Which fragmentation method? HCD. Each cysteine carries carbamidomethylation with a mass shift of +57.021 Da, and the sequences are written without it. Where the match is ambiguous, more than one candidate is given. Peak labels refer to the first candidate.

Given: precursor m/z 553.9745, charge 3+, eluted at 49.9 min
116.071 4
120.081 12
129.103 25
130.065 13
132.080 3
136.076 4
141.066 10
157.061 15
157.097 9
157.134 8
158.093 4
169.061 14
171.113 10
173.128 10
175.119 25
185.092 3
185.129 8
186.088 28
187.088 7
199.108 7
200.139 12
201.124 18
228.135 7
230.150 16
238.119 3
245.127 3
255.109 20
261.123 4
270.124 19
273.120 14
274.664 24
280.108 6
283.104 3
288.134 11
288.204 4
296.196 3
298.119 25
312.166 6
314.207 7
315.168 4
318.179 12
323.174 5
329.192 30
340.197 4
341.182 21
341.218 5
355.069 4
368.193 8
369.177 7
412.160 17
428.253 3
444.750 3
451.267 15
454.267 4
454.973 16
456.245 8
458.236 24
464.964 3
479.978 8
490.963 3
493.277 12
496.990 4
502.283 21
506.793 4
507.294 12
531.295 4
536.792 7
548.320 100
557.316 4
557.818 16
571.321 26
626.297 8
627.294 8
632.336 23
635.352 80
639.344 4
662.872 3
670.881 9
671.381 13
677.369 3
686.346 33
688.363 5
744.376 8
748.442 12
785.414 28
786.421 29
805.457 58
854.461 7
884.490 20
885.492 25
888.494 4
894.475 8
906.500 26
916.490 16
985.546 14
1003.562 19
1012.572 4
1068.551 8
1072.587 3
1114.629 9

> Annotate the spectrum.
y1 +R: 175.119
y2 +L: 288.204
y3 +Y: 451.267
y4 +P: 548.320
y4 2+: 274.664
y5 +S: 635.352
y5 2+: 318.179
y6 +L: 748.442
y7 +G: 805.457
y8 +T: 906.500
y9 +P: 1003.562
y9 2+: 502.283
b2 +AN: 186.088
b3 +S: 273.120
y4-NH3: 531.295
y8-H2O: 888.494
y8-H2O 2+: 444.750
y9-H2O: 985.546
y9-H2O 2+: 493.277
y10-H2O: 1072.587
y10-H2O 2+: 536.792
y15-NH3 2+: 786.421
b2-NH3: 169.061
b3-H2O: 255.109
b4-H2O: 368.193
b4-NH3: 369.177
b7-H2O: 639.344
b10-H2O: 894.475
a2: 158.093
a3: 245.127
int SP-CO: 157.097
int LA-CO: 157.134
int GL: 171.113
int SL-CO: 173.128
int SP: 185.092
int LA: 185.129
int PT: 199.108
int SL: 201.124
int PY: 261.123
int SLL-H2O: 296.196
int SLL: 314.207
int NSL: 315.168
int NSLL: 428.253
int PTGLS: 456.245
imm(Y): 136.076

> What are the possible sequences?
ANSLLASPTGLSPYLR
Confidence: very high

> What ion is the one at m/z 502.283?
The peak at m/z 502.283 is the ion y9 2+, which here means the last 9 residues (PTGLSPYLR), charge 2+.

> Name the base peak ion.
m/z 548.320 is labelled y4, which refers to the last 4 residues (PYLR), charge 1+.

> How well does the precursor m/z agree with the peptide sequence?
Referenced to the computed m/z of 553.9737, the error is +1.5 ppm.